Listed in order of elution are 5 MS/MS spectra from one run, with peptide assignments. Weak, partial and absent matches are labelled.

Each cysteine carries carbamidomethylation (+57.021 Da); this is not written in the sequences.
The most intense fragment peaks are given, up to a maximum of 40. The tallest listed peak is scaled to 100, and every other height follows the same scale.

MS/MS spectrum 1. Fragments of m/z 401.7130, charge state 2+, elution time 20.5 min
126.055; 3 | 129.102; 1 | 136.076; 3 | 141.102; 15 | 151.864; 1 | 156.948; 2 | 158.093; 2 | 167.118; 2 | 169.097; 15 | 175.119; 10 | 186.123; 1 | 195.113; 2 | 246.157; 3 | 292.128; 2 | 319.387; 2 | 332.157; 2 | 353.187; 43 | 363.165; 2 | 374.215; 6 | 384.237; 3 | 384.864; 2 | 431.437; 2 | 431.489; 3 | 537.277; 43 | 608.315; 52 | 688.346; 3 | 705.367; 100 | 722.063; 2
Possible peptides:
- PPAYQAR, confident, 99%
Bond coverage: 6 of 6
Assignments: 136.08 = Y immonium, 141.10 = internal PA-CO, 158.09 = y1-NH3, 167.12 = a2, 169.10 = internal PA, 175.12 = y1, 195.11 = b2, 246.16 = y2, 292.13 = internal YQ, 332.16 = internal PAY, 353.19 = y6++, 363.17 = internal AYQ, 374.22 = y3, 537.28 = y4, 608.32 = y5, 688.35 = y6-NH3, 705.37 = y6

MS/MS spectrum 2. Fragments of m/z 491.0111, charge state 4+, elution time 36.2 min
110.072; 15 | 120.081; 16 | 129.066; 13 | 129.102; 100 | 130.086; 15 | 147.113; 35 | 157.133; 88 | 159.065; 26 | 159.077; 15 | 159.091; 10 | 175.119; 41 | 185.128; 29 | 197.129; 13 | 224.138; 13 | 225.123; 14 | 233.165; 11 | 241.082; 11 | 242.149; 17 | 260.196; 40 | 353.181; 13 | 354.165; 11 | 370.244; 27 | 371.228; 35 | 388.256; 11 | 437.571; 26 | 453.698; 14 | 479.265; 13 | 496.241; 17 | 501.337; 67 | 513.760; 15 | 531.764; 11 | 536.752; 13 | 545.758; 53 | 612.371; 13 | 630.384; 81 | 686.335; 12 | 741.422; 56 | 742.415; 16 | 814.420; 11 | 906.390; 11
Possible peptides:
- ALKDEEKM(ox)ELQEIQLK, probable, 90%
Bond coverage: 9 of 15
Assignments: 129.10 = y1-H2O, 130.09 = y1-NH3, 147.11 = y1, 157.13 = a2, 185.13 = b2, 242.15 = internal LQ, 260.20 = y2, 370.24 = y3-H2O, 371.23 = y3-NH3, 388.26 = y3, 501.34 = y4, 536.75 = b9-H2O++, 545.76 = b9++, 612.37 = y5-H2O, 630.38 = y5, 686.34 = b6, 741.42 = y6-NH3, 814.42 = b7

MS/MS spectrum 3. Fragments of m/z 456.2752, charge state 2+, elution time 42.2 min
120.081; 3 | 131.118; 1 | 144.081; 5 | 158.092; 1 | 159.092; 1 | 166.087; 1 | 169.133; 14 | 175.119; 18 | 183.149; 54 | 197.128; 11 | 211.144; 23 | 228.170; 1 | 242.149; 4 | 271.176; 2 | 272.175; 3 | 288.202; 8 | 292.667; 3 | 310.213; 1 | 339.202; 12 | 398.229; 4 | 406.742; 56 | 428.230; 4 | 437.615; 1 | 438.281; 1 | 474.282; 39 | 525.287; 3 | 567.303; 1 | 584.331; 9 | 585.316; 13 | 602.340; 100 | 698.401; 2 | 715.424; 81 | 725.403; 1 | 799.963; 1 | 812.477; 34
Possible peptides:
- VPLQWLR, confident, 99%
Bond coverage: 6 of 6
Assignments: 158.09 = y1-NH3, 159.09 = W immonium, 169.13 = a2, 175.12 = y1, 183.15 = internal PL-CO, 197.13 = b2, 211.14 = internal PL, 242.15 = internal LQ, 271.18 = y2-NH3, 288.20 = y2, 310.21 = b3, 339.20 = internal PLQ, 398.23 = y6-NH3++, 406.74 = y6++, 428.23 = internal LQW, 474.28 = y3, 584.33 = y4-H2O, 585.32 = y4-NH3, 602.34 = y4, 698.40 = y5-NH3, 715.42 = y5, 812.48 = y6

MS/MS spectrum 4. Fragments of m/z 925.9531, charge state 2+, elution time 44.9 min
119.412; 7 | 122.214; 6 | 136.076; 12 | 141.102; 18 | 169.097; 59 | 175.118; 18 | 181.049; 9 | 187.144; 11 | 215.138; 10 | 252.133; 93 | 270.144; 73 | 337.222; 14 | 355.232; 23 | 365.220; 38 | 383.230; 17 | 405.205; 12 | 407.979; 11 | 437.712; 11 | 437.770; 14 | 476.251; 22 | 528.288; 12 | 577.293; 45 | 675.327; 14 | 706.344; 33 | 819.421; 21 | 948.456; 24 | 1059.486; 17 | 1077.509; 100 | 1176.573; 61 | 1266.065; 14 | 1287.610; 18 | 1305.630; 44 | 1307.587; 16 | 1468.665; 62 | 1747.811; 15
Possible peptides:
- PATLYEVEELETATER, confident, 99%
Bond coverage: 13 of 15
Assignments: 136.08 = Y immonium, 141.10 = a2, 169.10 = b2, 175.12 = y1, 187.14 = internal TL-CO, 215.14 = internal TL, 252.13 = b3-H2O, 270.14 = b3, 355.23 = a4, 365.22 = b4-H2O, 383.23 = b4, 405.21 = y3, 476.25 = y4, 528.29 = b5-H2O, 577.29 = y5, 675.33 = b6, 706.34 = y6, 819.42 = y7, 948.46 = y8, 1059.49 = y9-H2O, 1077.51 = y9, 1176.57 = y10, 1287.61 = y11-H2O, 1305.63 = y11, 1468.67 = y12

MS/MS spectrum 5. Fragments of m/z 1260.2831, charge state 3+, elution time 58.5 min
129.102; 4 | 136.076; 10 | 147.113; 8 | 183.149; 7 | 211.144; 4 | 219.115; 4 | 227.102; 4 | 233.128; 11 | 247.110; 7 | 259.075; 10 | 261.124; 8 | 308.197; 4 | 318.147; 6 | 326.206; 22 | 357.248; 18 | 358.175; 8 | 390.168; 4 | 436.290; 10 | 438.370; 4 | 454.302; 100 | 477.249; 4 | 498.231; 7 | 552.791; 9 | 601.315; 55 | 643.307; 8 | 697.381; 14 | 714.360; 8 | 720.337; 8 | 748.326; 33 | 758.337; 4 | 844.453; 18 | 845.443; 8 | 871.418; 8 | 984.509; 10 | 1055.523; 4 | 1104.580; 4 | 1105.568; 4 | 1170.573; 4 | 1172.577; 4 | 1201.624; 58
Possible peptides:
- LPYGTEVDIWSLGIMVIEM(ox)IDGEPPYFNEPPLQ, unlikely, 25%
- LPYGTEVDIWSLGIM(ox)VIEMIDGEPPYFNEPPLQ, unlikely, 25%
Positional isomers that this scan does not fully resolve.
Assignments for the first candidate: 136.08 = Y immonium, 183.15 = a2, 211.14 = b2, 643.31 = b6-H2O

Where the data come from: Organism of origin: Homo sapiens. Fragmentation was carried out by HCD.